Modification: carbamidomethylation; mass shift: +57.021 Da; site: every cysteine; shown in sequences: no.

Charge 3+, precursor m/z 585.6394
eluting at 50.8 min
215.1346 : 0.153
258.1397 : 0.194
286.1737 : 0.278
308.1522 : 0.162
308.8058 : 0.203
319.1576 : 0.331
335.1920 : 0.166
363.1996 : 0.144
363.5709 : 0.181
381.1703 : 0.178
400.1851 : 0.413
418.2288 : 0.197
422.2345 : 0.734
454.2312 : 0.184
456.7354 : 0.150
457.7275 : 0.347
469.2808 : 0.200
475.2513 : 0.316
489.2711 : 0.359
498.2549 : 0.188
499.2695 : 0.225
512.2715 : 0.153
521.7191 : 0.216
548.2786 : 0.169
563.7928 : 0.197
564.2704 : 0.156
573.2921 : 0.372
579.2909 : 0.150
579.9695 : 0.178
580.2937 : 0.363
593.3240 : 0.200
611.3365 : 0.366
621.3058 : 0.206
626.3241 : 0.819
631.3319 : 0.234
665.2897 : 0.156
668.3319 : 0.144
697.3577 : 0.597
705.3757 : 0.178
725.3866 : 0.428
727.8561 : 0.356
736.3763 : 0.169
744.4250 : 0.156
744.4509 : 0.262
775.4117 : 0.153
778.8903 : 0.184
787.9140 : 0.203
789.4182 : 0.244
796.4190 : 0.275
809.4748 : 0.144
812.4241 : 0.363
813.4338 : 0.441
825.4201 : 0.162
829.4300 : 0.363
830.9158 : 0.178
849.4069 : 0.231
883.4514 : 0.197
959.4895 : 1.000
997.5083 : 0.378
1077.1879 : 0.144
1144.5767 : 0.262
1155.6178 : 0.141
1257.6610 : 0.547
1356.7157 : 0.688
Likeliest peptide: PSVDVLFNSVAHAVGDK
Posterior probability: 0.99
Modifications: none
Precursor error: -2.0 ppm
Share of listed intensity explained: 47%
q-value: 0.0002
Species: Caulobacter vibrioides
Neutral mass: 1753.896 Da
Residues whose order the peaks leave open: S2-V3, G15-K17
Identified fragments: 319.1576 is y3; 381.1703 is b4-H2O; 418.2288 is y4; 475.2513 is int DVLF; 489.2711 is y5; 498.2549 is b5; 563.7928 is y11-H2O++; 564.2704 is y11-NH3++; 579.9695 is precursor-NH3+++; 593.3240 is b6-H2O; 611.3365 is b6; 626.3241 is y6; 697.3577 is y7; 727.8561 is y14-NH3++; 736.3763 is y14++; 796.4190 is y8; 829.4300 is y16++; 883.4514 is y9; 959.4895 is b9; 997.5083 is y10; 1144.5767 is y11; 1257.6610 is y12; 1356.7157 is y13

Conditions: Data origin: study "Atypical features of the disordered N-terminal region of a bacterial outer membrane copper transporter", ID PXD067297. Sampled organism(s): Caulobacter vibrioides NA1000. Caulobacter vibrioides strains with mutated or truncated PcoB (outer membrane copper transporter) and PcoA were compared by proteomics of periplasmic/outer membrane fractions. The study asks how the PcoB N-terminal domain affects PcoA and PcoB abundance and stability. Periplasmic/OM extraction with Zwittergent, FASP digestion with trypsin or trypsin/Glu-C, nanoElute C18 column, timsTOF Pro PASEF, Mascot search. Sample conditions: strain: NA1000; medium: PYE. The peptides come from proteins digested with trypsin. What were the spectra measured on? timsTOF Pro.